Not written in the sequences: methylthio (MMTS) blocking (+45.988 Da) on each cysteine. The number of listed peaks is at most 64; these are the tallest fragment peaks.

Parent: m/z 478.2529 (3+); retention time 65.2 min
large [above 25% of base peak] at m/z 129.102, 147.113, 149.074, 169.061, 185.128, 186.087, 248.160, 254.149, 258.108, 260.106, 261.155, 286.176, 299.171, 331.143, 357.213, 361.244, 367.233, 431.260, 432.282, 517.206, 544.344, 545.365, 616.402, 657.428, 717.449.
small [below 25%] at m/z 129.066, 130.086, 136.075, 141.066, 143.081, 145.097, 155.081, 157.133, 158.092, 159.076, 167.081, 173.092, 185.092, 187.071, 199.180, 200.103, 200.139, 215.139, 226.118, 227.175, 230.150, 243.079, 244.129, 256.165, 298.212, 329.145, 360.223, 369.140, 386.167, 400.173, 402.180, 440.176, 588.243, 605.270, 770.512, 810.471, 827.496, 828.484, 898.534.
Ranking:
* MQAADAQTALAITK [confident]
Modified residues: none; Molecular formula: C60H105N17O21S; Monoisotopic mass: 1431.7392 Da; Precursor error: -1.6 ppm; Share of listed intensity explained: 51%; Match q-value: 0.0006
Fragment assignments: y1-18 = 129.102, y1-17 = 130.086, y1 = 147.113, y2-18 = 230.150, b2-17 = 243.079, y2 = 248.160, int(ALA) = 256.165, int(AAD) = 258.108, b2 = 260.106, int(TAL) = 286.176, int(LAI) = 298.212, int(AADA) = 329.145, b3 = 331.143, int(TALA) = 357.213, y3 = 361.244, int(QAAD) = 386.167, b4 = 402.180, y4 = 432.282, b5 = 517.206, y5 = 545.365, b6 = 588.243, y6 = 616.402, y7 = 717.449, y8-18 = 827.496, y8-17 = 828.484, y9-18 = 898.534
Further peaks fit a co-eluting peptide: ANLLLAVNK (2+), giving b2 = 186.087, y2 = 261.155, b3 = 299.171, y3 = 360.223, y4 = 431.260, y5 = 544.344, y6 = 657.428, y7 = 770.512

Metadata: Material from Marchantia polymorpha was analysed. Protease for the digest: trypsin. Instrument = Orbitrap Exploris 480; fragmentation = HCD.